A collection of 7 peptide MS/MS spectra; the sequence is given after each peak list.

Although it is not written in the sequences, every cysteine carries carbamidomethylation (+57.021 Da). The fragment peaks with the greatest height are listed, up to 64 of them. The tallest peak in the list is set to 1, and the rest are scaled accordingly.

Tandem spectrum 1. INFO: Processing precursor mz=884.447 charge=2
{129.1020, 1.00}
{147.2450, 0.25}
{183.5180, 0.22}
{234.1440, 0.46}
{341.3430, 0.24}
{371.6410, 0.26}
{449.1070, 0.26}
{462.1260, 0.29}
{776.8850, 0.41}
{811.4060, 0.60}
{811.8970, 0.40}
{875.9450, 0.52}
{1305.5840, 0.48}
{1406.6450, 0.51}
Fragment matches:
- y2 +SK, 234.14
- b12, 1305.58
- b13 +T, 1406.65
- b15 2+ +KS, 811.41
- y1-H2O, 129.10
- prec-NH3 2+, 875.95
Putative peptide: FTQETREEAAAATKSK
Est. probability: 0.90
Formula: C74H122N22O28
Calculated mass: 1766.8799 Da
Residues whose order the peaks leave open: F1-A12

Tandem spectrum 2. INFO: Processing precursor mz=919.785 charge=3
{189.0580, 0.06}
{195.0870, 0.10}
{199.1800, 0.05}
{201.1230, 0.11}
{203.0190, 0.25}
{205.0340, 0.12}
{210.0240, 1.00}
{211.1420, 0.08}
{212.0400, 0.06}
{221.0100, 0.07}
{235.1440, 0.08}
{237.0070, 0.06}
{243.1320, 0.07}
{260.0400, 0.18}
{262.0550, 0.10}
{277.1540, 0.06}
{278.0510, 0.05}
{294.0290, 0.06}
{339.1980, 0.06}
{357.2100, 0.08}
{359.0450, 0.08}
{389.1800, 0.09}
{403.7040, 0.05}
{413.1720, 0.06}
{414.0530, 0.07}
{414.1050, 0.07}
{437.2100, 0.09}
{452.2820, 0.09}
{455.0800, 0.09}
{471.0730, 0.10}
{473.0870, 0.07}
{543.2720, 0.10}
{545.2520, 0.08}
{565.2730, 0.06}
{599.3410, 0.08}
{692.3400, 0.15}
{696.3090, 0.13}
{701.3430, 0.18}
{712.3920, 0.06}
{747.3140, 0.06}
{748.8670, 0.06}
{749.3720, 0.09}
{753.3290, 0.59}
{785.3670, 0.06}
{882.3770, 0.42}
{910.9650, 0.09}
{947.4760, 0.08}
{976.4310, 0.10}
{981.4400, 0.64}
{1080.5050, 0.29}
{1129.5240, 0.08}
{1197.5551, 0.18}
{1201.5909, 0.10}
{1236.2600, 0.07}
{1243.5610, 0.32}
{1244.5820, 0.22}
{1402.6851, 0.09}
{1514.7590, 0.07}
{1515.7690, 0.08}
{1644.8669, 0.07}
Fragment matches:
- y3 +FDR, 437.21
- y4 +Q, 565.27
- y5 +M, 696.31
- y6 +G, 753.33
- y7 +E, 882.38
- y8 +V, 981.44
- y9 +V, 1080.51
- y10 +Y, 1243.56
- b4, 357.21
- b6 +LE, 599.34
- b14 2+, 701.34
- b15 +L, 1514.76
- b4-H2O, 339.20
- b5-H2O, 452.28
- b14-H2O 2+, 692.34
- b15-H2O 2+, 748.87
- b15-NH3 2+, 749.37
- internal VT, 201.12
- internal LE, 243.13
- internal LY, 277.15
- b15 isotope, 1515.77
Putative peptide: GVVTLEEGKSAENSLYVVEGMQFDR
Est. probability: 0.90
Formula: C119H189N31O42S
Calculated mass: 2756.3327 Da
Residues whose order the peaks leave open: G1-T4, L5-E6, E7-S14, F23-R25

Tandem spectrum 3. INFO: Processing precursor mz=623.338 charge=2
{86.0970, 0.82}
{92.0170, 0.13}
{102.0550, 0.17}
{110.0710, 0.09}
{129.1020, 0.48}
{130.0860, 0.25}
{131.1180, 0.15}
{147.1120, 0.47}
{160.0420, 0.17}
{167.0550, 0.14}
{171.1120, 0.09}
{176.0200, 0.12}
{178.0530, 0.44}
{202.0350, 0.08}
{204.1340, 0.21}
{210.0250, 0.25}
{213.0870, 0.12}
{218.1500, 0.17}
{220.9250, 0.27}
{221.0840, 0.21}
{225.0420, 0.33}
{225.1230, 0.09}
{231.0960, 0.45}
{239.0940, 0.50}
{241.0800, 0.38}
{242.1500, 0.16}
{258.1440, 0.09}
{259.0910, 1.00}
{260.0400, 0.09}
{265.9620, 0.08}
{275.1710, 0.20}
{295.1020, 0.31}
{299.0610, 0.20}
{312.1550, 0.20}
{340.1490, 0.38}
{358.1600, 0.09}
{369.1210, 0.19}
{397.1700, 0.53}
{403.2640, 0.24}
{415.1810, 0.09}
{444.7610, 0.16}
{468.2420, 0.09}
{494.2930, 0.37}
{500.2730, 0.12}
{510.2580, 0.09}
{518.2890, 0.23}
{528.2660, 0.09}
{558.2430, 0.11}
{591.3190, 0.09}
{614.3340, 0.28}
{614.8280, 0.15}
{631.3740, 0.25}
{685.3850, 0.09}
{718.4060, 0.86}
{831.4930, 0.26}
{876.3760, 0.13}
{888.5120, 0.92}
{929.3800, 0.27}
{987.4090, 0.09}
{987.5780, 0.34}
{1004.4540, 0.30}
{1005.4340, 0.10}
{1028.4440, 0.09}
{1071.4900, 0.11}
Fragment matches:
- y1 +K, 147.11
- y2 +G, 204.13
- y3 +A, 275.17
- y4 +K, 403.26
- y5 +D, 518.29
- y6 +L, 631.37
- y7 +S, 718.41
- y8 +L, 831.49
- y9 +G, 888.51
- y9 2+, 444.76
- y10 +V, 987.58
- y10 2+, 494.29
- b2 +EE, 259.09
- b3 +V, 358.16
- b4 +G, 415.18
- b5 +L, 528.27
- y1-H2O, 129.10
- y1-NH3, 130.09
- y3-NH3, 258.14
- b2-H2O, 241.08
- b3-H2O, 340.15
- b4-H2O, 397.17
- b5-H2O, 510.26
- a1, 102.06
- a2, 231.10
- a5, 500.27
- prec-H2O 2+, 614.33
- prec-NH3 2+, 614.83
- internal GL, 171.11
- imm L/I, 86.10
Putative peptide: EEVGLSLDKAGK
Est. probability: 0.99
Formula: C53H92N14O20
Calculated mass: 1244.6612 Da
Residues whose order the peaks leave open: none

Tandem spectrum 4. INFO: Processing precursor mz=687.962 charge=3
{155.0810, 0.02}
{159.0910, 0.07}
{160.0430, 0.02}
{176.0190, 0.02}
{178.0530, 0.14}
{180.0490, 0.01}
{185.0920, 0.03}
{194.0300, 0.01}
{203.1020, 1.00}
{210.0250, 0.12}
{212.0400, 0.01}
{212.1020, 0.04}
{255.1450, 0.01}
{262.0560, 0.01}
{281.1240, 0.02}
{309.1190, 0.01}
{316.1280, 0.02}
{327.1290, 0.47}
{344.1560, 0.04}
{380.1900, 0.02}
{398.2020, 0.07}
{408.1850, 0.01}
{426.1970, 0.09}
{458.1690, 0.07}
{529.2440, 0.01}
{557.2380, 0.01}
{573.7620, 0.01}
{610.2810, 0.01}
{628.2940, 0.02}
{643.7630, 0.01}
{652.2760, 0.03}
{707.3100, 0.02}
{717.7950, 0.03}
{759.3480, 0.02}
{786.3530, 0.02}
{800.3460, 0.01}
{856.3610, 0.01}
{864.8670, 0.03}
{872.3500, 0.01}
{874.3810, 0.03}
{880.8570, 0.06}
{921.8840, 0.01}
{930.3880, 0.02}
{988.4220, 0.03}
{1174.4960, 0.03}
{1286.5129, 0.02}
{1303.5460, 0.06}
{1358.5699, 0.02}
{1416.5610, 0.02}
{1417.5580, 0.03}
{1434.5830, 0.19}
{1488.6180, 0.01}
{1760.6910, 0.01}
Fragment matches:
- y2 +PS, 203.10
- y7, 628.29
- b6, 759.35
- b7 +D, 874.38
- b8 +N, 988.42
- b9 +W, 1174.50
- b10 +E, 1303.55
- b10 2+, 652.28
- b11 +M, 1434.58
- b11 2+, 717.80
- b15, 1760.69
- b15 2+, 880.86
- b16 2+ +V, 930.39
- y2-H2O, 185.09
- y7-H2O, 610.28
- b7-H2O, 856.36
- b10-NH3, 1286.51
- b10-NH3 2+, 643.76
- b11-H2O, 1416.56
- b11-NH3, 1417.56
- b15-NH3 2+, 872.35
- b16-NH3 2+, 921.88
- internal PG, 155.08
- internal PGG, 212.10
- internal WE, 316.13
- internal PGGD, 327.13
- internal PGGDV, 426.20
- imm W, 159.09
Putative peptide: KKDEEEDNWEMPGGDVPS
Est. probability: 0.90
Formula: C86H128N22O35S
Calculated mass: 2060.8633 Da
Residues whose order the peaks leave open: K1-E6, P12-D15, P17-S18

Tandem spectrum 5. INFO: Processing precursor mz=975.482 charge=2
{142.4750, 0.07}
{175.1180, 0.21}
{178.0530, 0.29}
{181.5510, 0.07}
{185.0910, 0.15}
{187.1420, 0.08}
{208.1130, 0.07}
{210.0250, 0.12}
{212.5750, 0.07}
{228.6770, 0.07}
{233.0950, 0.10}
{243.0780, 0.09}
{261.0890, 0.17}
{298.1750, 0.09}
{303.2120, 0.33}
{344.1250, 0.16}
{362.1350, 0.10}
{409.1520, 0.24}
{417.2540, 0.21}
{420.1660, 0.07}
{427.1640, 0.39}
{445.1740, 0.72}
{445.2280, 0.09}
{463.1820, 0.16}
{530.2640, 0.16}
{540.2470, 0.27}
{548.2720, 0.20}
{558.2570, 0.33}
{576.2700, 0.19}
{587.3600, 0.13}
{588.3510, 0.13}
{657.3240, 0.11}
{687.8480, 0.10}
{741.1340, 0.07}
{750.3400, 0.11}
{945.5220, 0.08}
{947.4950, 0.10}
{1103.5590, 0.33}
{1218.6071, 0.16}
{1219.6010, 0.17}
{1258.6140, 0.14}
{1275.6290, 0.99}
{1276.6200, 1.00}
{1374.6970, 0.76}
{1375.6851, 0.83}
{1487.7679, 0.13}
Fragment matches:
- y1 +R, 175.12
- y2 +K, 303.21
- y3 +N, 417.25
- y5 +AV, 587.36
- y8 +TQE, 945.52
- y10 +GT, 1103.56
- y11 +D, 1218.61
- y12 +G, 1275.63
- y13 +V, 1374.70
- y13 2+, 687.85
- y14 +I, 1487.77
- b2 +EM, 261.09
- b3 +T, 362.14
- b4 +T, 463.18
- b5 +I, 576.27
- y12-NH3, 1258.61
- b2-H2O, 243.08
- b3-H2O, 344.13
- b4-H2O, 445.17
- b5-H2O, 558.26
- b6-H2O, 657.32
- a2, 233.10
- a5, 548.27
- y11 isotope, 1219.60
Putative peptide: EMTTIVGDGTTQEAVNKR
Est. probability: 0.99
Formula: C79H136N24O31S
Calculated mass: 1948.9524 Da
Residues whose order the peaks leave open: E1-M2, G9-T10, T11-E13, A14-V15

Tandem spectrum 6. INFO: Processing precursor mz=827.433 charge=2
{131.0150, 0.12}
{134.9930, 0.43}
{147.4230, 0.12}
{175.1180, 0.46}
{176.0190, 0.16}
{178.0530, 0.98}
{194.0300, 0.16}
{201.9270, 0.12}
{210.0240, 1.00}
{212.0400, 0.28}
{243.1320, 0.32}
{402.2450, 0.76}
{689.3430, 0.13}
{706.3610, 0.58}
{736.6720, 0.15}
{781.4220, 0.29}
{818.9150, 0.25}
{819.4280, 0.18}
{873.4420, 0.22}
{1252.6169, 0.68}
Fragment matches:
- y1 +R, 175.12
- y3 +QV, 402.25
- y7, 873.44
- y12 2+, 706.36
- b2 +IE, 243.13
- b7, 781.42
- b11, 1252.62
- prec-NH3 2+, 818.92
Putative peptide: IEIGPRDLENDQVR
Est. probability: 0.90
Formula: C69H116N22O25
Calculated mass: 1652.8482 Da
Residues whose order the peaks leave open: I1-E2, I3-D7, L8-D11, Q12-V13

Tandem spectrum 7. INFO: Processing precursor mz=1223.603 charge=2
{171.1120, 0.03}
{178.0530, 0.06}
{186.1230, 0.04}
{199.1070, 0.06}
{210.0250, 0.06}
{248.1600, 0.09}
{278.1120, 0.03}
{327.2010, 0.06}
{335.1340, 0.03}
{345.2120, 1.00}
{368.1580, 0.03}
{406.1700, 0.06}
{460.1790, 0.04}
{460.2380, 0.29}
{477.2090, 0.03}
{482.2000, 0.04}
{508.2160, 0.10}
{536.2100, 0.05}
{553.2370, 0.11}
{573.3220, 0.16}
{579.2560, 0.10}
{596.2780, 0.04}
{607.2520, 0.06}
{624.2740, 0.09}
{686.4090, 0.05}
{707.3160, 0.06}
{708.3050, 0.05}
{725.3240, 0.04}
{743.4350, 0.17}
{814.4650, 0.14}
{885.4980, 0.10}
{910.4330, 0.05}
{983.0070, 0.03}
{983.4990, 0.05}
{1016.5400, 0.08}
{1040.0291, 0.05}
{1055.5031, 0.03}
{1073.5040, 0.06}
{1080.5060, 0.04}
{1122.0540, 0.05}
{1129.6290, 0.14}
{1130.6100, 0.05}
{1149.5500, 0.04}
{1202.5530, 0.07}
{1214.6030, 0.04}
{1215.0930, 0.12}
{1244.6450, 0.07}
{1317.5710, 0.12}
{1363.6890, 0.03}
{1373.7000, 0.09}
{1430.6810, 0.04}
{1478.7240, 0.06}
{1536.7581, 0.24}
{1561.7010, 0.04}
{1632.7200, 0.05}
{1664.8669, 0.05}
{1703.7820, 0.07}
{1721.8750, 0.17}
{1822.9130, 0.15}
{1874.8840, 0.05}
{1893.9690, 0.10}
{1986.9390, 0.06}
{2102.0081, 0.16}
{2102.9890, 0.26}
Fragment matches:
- y2 +TK, 248.16
- y3 +P, 345.21
- y4 +D, 460.24
- y5 +I, 573.32
- y6 +I, 686.41
- y7 +G, 743.44
- y8 +A, 814.47
- y9 +A, 885.50
- y10 +M, 1016.54
- y11 +L, 1129.63
- y12 +D, 1244.65
- y13 +E, 1373.70
- y14 +Y, 1536.76
- y15 +K, 1664.87
- y16 +G, 1721.88
- y17 +T, 1822.91
- y18 +A, 1893.97
- y19 2+ +A, 983.01
- y20 2+ +N, 1040.03
- b3 +FGY, 368.16
- b4 +N, 482.20
- b5 +A, 553.24
- b6 +A, 624.27
- b7 +T, 725.32
- b9 +GK, 910.43
- b10 +Y, 1073.50
- b11 +E, 1202.55
- b12 +D, 1317.57
- b13 +L, 1430.68
- b14 +M, 1561.70
- b15 +A, 1632.72
- b16 +A, 1703.78
- b19 +GII, 1986.94
- b20 +D, 2102.01
- y3-H2O, 327.20
- b5-NH3, 536.21
- b6-NH3, 607.25
- b7-H2O, 707.32
- b7-NH3, 708.31
- b10-H2O, 1055.50
- a6, 596.28
- prec-H2O 2+, 1214.60
- prec-NH3 2+, 1215.09
- internal GI, 171.11
- internal GK, 186.12
- internal PT, 199.11
- internal YN, 278.11
- internal GYN, 335.13
- internal GYNA, 406.17
Putative peptide: FGYNAATGKYEDLMAAGIIDPTK
Est. probability: 0.99
Formula: C110H168N26O35S
Calculated mass: 2445.1886 Da
Residues whose order the peaks leave open: F1-Y3, T22-K23

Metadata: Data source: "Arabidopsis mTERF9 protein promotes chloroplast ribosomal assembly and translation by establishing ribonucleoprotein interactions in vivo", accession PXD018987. The sample analysed here came from Arabidopsis thaliana. Immunoprecipitated proteins precipitated in methanol/ammonium acetate, reduced, alkylated, trypsin digested; nanoLC C18 (Easy-nLC 1000) on Q Exactive Plus, positive mode, DDA top10 HCD. Digestion of the proteins employed trypsin.